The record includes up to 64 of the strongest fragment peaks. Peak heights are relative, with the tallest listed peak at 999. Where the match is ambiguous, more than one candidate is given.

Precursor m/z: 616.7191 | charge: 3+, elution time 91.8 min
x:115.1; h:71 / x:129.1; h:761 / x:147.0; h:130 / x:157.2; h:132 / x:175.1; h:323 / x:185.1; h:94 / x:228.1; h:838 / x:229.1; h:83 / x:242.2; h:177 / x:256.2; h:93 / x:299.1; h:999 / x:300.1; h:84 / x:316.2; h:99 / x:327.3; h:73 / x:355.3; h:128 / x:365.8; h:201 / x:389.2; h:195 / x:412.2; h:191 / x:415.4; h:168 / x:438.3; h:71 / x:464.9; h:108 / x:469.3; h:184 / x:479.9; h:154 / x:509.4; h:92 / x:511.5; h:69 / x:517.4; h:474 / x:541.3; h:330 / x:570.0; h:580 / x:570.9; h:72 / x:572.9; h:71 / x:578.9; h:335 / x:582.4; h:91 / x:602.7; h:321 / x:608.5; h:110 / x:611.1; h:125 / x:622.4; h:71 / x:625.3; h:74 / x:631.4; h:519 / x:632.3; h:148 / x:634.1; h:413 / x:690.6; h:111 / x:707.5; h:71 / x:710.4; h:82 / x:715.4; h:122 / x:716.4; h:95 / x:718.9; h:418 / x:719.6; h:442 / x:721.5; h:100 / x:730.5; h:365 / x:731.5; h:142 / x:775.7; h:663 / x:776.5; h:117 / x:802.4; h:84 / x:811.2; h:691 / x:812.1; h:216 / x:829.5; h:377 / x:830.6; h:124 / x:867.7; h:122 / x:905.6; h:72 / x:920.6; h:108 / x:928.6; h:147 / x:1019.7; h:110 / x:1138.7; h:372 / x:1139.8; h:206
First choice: (carb)-ALALGLKPIVVVNKVDR, probability 0.85
Modifications: carbamylation on the N-terminus | Elemental formula: C84H150N24O22 | Theoretical neutral mass: 1847.1357 Da | Precursor mass error: -0.1 ppm | Matched intensity: 72% | Bonds covered: 13 of 16 | Stretches of unproven order: P8-I9, N13-K14, V15-D16
Fragment assignments:
115.1 → b1
157.2 → y1-H2O
175.1 → y1
228.1 → b2
299.1 → b3
316.2 → y5²⁺
365.8 → y6²⁺
389.2 → y3
412.2 → b4
415.4 → y7²⁺
464.9 → y8²⁺
469.3 → b5
479.9 → y13³⁺
517.4 → y4 or y14³⁺
541.3 → y15³⁺
570.0 → y10²⁺
578.9 → y16³⁺
582.4 → b6
631.4 → y5
632.3 → y5 iso1
634.1 → y11²⁺
690.6 → y12²⁺
710.4 → b7
718.9 → y13²⁺
721.5 → b14-H2O²⁺
730.5 → y6 or b14²⁺
775.7 → y14²⁺
811.2 → y15²⁺
829.5 → y7
830.6 → y7 iso1
867.7 → y16²⁺
920.6 → b9
928.6 → y8
1019.7 → b10
1138.7 → y10
1139.8 → y10 iso1

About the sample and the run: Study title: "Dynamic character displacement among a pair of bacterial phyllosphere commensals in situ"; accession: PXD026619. Organisms in this study: Rhizobium sp. Leaf68 and Sphingomonas sp. Leaf257. Protease: trypsin. Mass spectrometer Orbitrap Fusion, fragmentation HCD. Fragments were measured at unit resolution, so match them within 0.5 m/z.